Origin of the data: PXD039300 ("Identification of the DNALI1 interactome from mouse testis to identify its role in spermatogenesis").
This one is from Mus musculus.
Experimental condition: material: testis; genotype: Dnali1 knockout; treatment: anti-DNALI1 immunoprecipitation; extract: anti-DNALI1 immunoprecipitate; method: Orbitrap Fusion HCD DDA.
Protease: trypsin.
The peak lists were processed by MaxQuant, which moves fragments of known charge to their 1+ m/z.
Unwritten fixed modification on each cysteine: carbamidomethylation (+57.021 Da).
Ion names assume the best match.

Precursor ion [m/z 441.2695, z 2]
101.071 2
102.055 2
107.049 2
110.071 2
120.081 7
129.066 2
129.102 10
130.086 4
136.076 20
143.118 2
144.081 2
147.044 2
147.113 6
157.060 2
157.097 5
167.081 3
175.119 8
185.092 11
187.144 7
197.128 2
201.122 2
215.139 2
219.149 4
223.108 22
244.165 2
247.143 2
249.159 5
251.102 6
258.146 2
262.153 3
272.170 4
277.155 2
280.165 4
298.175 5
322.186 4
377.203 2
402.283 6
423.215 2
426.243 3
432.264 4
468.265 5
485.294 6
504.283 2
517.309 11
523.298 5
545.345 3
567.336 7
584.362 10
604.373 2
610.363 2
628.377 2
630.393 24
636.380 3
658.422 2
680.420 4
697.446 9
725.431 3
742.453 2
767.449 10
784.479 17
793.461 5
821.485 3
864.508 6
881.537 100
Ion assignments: 175.119 y1; 725.431 y7; 426.243 b4; 523.298 b5; 262.153 b5++; 432.264 precursor-H2O++; 881.537 precursor
Rank 1: RTAPPALR (tentative, 60%)
Neutral mass: 880.524 Da